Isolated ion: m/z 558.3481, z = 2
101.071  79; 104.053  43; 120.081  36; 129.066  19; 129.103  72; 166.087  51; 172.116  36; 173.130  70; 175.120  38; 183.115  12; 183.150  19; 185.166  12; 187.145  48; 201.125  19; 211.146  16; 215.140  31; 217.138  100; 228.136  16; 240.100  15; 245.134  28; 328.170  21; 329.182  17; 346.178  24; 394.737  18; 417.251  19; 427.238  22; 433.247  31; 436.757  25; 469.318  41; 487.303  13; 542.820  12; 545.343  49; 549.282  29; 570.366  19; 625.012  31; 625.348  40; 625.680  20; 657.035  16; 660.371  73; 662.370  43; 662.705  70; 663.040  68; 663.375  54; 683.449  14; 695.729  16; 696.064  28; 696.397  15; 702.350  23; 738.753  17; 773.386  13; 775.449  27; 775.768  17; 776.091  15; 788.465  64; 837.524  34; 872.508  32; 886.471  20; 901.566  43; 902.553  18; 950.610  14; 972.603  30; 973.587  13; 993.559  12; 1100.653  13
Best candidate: LTGGLKIPGLF
Confidence in the match: 0.99
Other possibilities: -
Chemical formula: C54H90N12O13
Mass error: +5.9 ppm
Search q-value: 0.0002
Source protein: Nucleoid-associated protein DEACI_0491 (DEACI_0491, A0A8S0XUY3)
Species: Acididesulfobacillus acetoxydans
Order taken from the database: L1-T2, L5-K6, P8-G9
Identified fragments:
120.081: Imm-F
166.087: y1
187.145: a2
215.140: b2
329.182: b4
433.247: y4
570.366: b6
683.449: b7
837.524: b9
901.566: y9
950.610: b10
Likely co-fragmented peptide: MITVQQVITDRDTLAQALKDKIER/5 at m/z 557.91, with y1 175.120, b2 245.134, y3 417.251, y4 545.343, y5 660.371, y6 788.465, y9 1100.653

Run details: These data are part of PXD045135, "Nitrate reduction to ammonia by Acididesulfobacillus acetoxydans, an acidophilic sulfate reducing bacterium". In terms of species, the sample is from Acididesulfobacillus acetoxydans. Protein cleavage by trypsin. Acquisition: HCD on Orbitrap Exploris 480.